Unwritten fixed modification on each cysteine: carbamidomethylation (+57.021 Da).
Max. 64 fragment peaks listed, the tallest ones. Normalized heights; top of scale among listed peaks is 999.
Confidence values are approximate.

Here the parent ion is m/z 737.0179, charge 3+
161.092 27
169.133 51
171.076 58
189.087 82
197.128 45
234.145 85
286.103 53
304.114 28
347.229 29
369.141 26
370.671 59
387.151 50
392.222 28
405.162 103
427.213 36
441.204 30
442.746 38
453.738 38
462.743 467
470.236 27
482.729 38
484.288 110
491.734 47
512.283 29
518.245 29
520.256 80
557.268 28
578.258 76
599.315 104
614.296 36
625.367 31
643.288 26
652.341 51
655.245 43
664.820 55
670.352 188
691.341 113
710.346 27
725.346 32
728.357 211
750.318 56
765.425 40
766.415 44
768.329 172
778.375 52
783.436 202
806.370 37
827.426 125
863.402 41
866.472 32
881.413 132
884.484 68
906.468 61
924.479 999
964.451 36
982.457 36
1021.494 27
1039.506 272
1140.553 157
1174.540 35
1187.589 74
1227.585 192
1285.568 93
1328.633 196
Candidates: {"ASKS(ph)NSLITSTDPVEDHISK": 0.50, "AS(ph)KSNSLITSTDPVEDHISK": 0.45, "ASKSNS(ph)LITSTDPVEDHISK": 0.05}
Same sequence; the site is what is uncertain.
Precursor neutral mass: 2208.032 Da
Peak assignments (first sequence): internal TS-CO = 161.09; internal PV-CO = 169.13; internal TS-H2O = 171.08; internal TS = 189.09; internal PV = 197.13; y2 = 234.15; internal STD-H2O = 286.10; internal STD = 304.11; y3 = 347.23; b8-H3PO4++ = 392.22; internal TSTD = 405.16; internal DPVE = 441.20; b9-H3PO4++ = 442.75; y8-H2O++ = 453.74; y8++ = 462.74; b5-H3PO4 = 470.24; b9-H2O++ = 482.73; y4 = 484.29; b9++ = 491.73; y9++ = 520.26; b6-H3PO4 = 557.27; internal PVEDH = 578.26; y5 = 599.32; y11++ = 614.30; b12++ = 643.29; b6 = 655.25; y12++ = 664.82; b7-H3PO4 = 670.35; internal PVEDHI = 691.34; y6-H2O = 710.35; y6 = 728.36; b7-H2O = 750.32; b7 = 768.33; b8-H3PO4 = 783.44; y7 = 827.43; b8 = 881.41; b9-H3PO4 = 884.48; y8-H2O = 906.47; y8 = 924.48; b9-H2O = 964.45; b9 = 982.46; y9-H2O = 1021.49; y9 = 1039.51; y10 = 1140.55; b12-H3PO4 = 1187.59; y11 = 1227.59; b12 = 1285.57; y12 = 1328.63

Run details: Organisms in this study: Saccharomyces cerevisiae and Homo sapiens. Sample conditions: extract: phosphopeptides (Fe(III)-IMAC enrichment). Tandem mass spectra were obtained on Orbitrap Fusion Lumos.